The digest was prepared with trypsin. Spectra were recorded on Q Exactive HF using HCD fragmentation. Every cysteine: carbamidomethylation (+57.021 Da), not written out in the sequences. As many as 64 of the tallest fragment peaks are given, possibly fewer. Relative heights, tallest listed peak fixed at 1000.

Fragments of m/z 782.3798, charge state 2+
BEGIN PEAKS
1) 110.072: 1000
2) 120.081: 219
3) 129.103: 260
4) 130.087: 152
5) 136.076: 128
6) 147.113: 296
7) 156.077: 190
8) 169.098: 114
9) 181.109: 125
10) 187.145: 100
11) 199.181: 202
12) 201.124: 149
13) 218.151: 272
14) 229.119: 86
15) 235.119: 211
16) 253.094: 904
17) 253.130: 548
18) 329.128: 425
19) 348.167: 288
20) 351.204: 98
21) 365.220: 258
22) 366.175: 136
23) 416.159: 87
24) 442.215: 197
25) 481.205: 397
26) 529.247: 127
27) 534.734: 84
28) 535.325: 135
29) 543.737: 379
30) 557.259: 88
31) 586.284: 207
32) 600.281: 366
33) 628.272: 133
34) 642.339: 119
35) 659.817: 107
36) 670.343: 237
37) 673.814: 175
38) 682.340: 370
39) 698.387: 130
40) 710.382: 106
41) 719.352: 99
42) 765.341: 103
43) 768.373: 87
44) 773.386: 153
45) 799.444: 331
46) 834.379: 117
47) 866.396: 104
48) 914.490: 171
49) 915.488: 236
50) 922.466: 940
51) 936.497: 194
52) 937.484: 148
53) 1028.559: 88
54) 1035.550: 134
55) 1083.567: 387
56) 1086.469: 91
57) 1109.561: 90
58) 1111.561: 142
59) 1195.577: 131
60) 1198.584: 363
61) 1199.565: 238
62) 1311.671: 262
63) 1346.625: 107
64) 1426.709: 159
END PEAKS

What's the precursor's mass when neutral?
1562.745 Da, calculated as (m/z − 1.00728) × 2.

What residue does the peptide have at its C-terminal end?
K (lysine).

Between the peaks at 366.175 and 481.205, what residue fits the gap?
The gap is 115.030, which matches asparagine (N) with deamidation, residue mass 115.027.

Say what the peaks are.
y1+: 147.113
y2+: 218.151
y3+: 365.220
y5+: 535.325
y6+: 698.387
y7+: 799.444
y8+: 936.497
y9+: 1083.567
y10+: 1198.584
y11+: 1311.671
y12+: 1426.709
b2+: 253.094
b3+: 366.175
b4+: 481.205
b5+: 628.272
b6+: 765.341
b9+: 1086.469
b9++: 543.737
b10+: 1199.565
b10++: 600.281
b11+: 1346.625
b11++: 673.814
y1-H2O+: 129.103
y1-NH3+: 130.087
y2-NH3+: 201.124
b3-H2O+: 348.167
b9-H2O++: 534.734
parent-H2O++: 773.386
int. DL: 229.119
immonium H: 110.072
immonium F: 120.081
immonium Y: 136.076

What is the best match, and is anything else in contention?
HDLN(deam)FHTYGLFAK
Reliability: 99%

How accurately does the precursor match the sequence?
Error in ppm: -4.3 (calculated m/z 782.3832).

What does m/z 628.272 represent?
mz=628.272; ion=b5+; description=the first 5 residues (HDLNF), charge 1+